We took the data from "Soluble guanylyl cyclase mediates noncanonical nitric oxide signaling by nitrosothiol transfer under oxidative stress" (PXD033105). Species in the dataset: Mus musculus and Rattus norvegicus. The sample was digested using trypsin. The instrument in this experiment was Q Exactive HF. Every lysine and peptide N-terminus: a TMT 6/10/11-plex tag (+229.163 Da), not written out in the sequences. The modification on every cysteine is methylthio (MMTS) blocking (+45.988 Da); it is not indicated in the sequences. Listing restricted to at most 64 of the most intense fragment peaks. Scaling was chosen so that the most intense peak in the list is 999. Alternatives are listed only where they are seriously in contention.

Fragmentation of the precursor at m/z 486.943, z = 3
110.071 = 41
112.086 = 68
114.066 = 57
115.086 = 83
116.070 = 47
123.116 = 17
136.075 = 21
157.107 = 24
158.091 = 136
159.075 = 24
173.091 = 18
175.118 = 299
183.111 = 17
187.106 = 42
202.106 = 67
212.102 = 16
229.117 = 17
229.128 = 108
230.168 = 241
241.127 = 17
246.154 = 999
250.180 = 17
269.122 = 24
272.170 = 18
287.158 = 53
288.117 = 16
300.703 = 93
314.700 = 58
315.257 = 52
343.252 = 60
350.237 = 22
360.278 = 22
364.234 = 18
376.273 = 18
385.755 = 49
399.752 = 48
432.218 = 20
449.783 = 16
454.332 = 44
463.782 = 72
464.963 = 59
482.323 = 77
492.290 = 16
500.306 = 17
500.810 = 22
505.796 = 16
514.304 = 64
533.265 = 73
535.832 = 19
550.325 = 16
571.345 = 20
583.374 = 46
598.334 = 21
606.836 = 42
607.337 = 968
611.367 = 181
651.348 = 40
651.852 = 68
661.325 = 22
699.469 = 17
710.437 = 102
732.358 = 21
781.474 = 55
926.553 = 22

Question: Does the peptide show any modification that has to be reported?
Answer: None to report.

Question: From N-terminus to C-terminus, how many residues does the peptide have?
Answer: 11 residues long.

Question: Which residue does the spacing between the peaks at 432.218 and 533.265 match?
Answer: Gap 101.047: threonine (T), residue mass 101.048.

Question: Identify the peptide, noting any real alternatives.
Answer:
1) IREVAQTADAR | secure, 99%

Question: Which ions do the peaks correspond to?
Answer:
imm(R-NH3)	112.086
y1-H2O	157.107
y1-NH3	158.091
internal TA	173.091
y1	175.118
internal EV	229.117
y2-NH3	229.128
cleaved tag	230.168
y2	246.154
b2^2	250.180
internal TAD	288.117
b3^2	314.700
a1	315.257
b1	343.252
b4^2	364.234
b5^2	399.752
y4	432.218
b6^2	463.782
b2-NH3	482.323
b7-NH3^2	505.796
b7^2	514.304
y5	533.265
b9-H2O^2	598.334
b9^2	607.337
b3-NH3	611.367
y6	661.325
b4-NH3	710.437
y7	732.358
b5-NH3	781.474
b6	926.553